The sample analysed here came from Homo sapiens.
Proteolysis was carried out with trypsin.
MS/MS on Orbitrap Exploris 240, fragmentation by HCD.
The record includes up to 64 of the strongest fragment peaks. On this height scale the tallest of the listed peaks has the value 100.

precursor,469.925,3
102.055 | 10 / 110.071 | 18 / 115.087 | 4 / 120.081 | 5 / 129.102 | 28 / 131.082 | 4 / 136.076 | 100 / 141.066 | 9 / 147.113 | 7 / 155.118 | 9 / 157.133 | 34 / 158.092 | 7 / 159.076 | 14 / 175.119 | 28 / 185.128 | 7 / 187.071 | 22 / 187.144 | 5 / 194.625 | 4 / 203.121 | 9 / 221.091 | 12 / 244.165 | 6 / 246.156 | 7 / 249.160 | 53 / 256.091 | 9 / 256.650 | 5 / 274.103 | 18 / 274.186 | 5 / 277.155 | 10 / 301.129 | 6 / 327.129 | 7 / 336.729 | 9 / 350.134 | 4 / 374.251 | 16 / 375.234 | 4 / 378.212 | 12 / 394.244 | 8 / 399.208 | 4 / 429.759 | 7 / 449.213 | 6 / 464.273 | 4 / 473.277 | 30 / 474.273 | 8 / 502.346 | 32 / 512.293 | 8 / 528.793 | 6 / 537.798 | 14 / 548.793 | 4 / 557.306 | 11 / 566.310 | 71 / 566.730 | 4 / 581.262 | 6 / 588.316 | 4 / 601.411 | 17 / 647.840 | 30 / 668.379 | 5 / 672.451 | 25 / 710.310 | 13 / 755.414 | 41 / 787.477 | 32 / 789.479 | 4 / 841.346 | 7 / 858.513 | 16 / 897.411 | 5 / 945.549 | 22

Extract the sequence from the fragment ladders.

Precursor m/z = 469.925, charge = 3+, neutral mass = 1406.753 Da.

y ladder (C-terminus first), start = water + proton (19.018):
y1 175.119: +156.101 = R
y2 246.156: +71.037 = A
y3 374.251: +128.095 = K
y4 502.346: +128.095 = K
y5 601.411: +99.065 = V
y6 672.451: +71.040 = A
y7 787.477: +115.026 = D
y8 858.513: +71.036 = A
y9 945.549: +87.036 = S
From the last y ion to the intact peptide (MH+): 462.21 = a stretch of undetermined residues

That gives [462.21]SADAVKKAR; these steps do not settle the rest.

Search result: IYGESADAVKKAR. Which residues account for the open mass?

IYGE accounts for the 462.21 gap (calc. 462.211).
The peptide's calculated mass is 1406.752 Da.

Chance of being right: 0.99
Interpreted peaks:
175.119  y1
246.156  y2
374.251  y3
502.346  y4
601.411  y5
672.451  y6
336.729  y6++
787.477  y7
394.244  y7++
858.513  y8
429.759  y8++
945.549  y9
473.277  y9++
537.798  y10++
566.310  y11++
647.840  y12++
277.155  b2
158.092  y1-NH3
464.273  y9-H2O++
528.793  y10-H2O++
557.306  y11-H2O++
249.160  a2
131.082  SA-CO internal
141.066  SA-H2O internal
159.076  SA internal
187.071  GE internal
221.091  YG internal
256.091  GES-H2O internal
274.103  GES internal
350.134  YGE internal
102.055  E immonium
136.076  Y immonium